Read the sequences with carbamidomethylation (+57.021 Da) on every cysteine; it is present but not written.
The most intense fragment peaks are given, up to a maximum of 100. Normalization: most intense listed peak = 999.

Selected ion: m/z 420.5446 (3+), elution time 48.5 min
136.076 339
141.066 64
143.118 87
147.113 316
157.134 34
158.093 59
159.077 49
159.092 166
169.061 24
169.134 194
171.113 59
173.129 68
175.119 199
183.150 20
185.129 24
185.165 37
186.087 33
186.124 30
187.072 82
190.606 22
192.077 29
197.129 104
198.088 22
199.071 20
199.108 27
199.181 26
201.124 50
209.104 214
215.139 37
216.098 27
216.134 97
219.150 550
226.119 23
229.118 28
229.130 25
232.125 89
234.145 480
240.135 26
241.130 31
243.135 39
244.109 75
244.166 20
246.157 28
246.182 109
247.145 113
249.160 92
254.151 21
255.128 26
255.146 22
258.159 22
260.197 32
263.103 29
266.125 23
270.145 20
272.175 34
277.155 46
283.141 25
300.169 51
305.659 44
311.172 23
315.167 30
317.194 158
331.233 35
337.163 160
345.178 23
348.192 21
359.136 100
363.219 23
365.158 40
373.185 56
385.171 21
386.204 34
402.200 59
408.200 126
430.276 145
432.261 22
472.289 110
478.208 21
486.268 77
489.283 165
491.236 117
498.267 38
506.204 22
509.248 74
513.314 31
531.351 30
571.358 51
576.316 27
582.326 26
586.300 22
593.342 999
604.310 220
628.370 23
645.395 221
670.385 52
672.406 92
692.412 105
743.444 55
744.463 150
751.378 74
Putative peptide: AHQATFDGWVK (prob. 0.99)
Modified residues: none; Elemental formula: C58H82N16O16; Calculated monoisotopic mass: 1258.6095 Da; Precursor error: +2.0 ppm; Observed mass: 1258.612 Da; Order not shown by the fragments: A1-H2
Ions assigned: {"y1": 147.11, "y5": 604.31, "b2": 209.10, "imm(W)": 159.09, "y4": 489.28, "b3": 337.16, "b4": 408.20, "b5-H2O": 491.24, "y2": 246.18, "int(DGW)": 359.14, "b5": 509.25, "y6": 751.38, "b5²⁺": 255.13, "int(FDGW)": 506.20, "y3": 432.26, "y5-H2O": 586.30}

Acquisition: Proteins were cut into peptides with trypsin. Acquired on Orbitrap Exploris 480 with HCD.